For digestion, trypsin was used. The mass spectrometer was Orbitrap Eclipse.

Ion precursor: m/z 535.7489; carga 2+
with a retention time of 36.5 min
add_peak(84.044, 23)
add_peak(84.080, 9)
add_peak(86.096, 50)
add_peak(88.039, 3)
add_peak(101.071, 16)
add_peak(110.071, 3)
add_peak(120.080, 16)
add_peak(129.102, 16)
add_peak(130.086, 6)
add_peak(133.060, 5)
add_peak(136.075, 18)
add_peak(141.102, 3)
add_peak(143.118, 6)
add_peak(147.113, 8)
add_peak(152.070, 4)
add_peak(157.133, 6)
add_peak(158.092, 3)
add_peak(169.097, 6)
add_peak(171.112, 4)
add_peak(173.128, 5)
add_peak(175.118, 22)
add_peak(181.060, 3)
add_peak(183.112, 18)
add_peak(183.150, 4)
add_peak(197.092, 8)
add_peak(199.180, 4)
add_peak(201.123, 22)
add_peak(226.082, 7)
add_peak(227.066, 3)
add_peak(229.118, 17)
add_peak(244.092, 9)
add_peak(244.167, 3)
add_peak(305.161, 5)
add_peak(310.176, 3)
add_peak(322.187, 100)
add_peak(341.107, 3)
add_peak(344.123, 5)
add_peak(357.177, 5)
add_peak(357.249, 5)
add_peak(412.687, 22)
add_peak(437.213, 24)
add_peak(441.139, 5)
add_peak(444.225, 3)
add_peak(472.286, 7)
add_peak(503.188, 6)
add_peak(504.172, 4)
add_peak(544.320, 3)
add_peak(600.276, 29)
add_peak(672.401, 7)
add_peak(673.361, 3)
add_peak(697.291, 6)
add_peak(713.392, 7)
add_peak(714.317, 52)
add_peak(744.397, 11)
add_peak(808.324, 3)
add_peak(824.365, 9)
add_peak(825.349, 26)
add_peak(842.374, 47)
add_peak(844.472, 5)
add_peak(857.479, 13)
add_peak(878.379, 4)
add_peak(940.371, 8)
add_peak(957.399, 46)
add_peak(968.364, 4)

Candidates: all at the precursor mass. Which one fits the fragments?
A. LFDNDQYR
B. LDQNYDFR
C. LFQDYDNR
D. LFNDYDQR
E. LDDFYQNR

Option B. The b and y ion matches total 2 for A, 9 for B, 2 for C, 2 for D and 4 for E.

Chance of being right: 99%
Assignments: 84.044 imm. Q-NH3, 86.096 imm. L/I, 88.039 imm. D, 101.071 imm. Q, 120.080 imm. F, 136.075 imm. Y, 158.092 y1-NH3, 175.118 y1, 201.123 a2, 229.118 b2, 244.092 int DQ, 305.161 y2-NH3, 322.187 y2, 357.177 b3, 412.687 y6-H2O++, 437.213 y3, 600.276 y4, 697.291 y5-NH3, 714.317 y5, 824.365 y6-H2O, 825.349 y6-NH3, 842.374 y6, 940.371 y7-NH3, 957.399 y7